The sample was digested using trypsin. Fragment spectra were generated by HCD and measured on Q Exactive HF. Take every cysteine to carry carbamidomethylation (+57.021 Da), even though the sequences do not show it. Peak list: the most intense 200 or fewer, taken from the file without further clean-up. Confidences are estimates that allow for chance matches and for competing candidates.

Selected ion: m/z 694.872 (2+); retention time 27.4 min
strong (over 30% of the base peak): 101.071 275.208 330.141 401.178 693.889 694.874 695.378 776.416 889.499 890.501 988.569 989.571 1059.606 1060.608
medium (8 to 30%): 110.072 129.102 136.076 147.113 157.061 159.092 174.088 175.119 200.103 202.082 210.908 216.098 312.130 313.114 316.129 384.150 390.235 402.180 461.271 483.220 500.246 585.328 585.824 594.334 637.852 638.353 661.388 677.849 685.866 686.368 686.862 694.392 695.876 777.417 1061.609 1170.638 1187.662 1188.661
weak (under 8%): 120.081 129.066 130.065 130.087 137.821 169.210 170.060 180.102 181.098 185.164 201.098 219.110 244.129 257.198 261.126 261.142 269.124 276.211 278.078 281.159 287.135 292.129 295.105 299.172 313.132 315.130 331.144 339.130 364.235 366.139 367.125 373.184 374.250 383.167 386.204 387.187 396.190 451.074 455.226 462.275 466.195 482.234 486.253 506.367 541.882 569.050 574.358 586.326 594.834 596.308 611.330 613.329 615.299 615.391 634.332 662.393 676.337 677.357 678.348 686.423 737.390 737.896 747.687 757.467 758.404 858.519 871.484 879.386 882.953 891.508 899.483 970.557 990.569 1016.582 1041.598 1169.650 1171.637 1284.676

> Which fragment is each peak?
889.499 = y8, 1059.606 = y10, 988.569 = y9, 401.178 = b4, 101.071 = immonium Q, 694.874 = p++, 776.416 = y7, 1060.608 = y10 isotope, 330.141 = b3, 275.208 = y2, 890.501 = y8 isotope, 989.571 = y9 isotope, 695.378 = p++ isotope, 661.388 = y6, 585.824 = y11-NH3++, 202.082 = b2, 312.130 = b3-H2O, 313.114 = b3-NH3, 500.246 = b5, 216.098 = SQ internal, 174.088 = a2, 585.328 = y11-H2O++, 129.102 = y1-H2O, 686.368 = p-H2O++ isotope, 461.271 = y4, 147.113 = y1, 384.150 = b4-NH3, 1187.662 = y11, 777.417 = y7 isotope, 637.852 = y12++, 594.334 = y11++, 1061.609 = y10 2nd isotope, 390.235 = y3, 695.876 = p++ 2nd isotope, 685.866 = p-H2O++, 1188.661 = y11 isotope, 638.353 = y12++ isotope, 483.220 = b5-NH3, 1170.638 = y11-NH3, 402.180 = b4 isotope, 200.103 = QA internal, 662.393 = y6 isotope, 287.135 = SQA internal, 586.326 = y11-NH3++ isotope, 130.087 = y1-NH3, 383.167 = b4-H2O, 386.204 = SQAV internal, 990.569 = y9 2nd isotope, 1041.598 = y10-H2O, 299.172 = QAV internal, 871.484 = y8-H2O, 891.508 = y8 2nd isotope, 331.144 = b3 isotope, 970.557 = y9-H2O, 482.234 = b5-H2O, 387.187 = DSIA internal, 462.275 = y4 isotope, 613.329 = b6, 313.132 = b3-H2O isotope, 257.198 = y2-H2O, 373.184 = a4, 1169.650 = y11-H2O, 1171.637 = y11-NH3 isotope, 758.404 = y7-H2O, 596.308 = b6-NH3, 244.129 = DK internal, 574.358 = y5, 594.834 = y11++ isotope, 276.211 = y2 isotope, 269.124 = SQA-H2O internal

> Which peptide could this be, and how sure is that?
NSQAVIDSIADKK
Reliability: 99%

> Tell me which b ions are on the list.
b2, b3, b4, b5 and b6.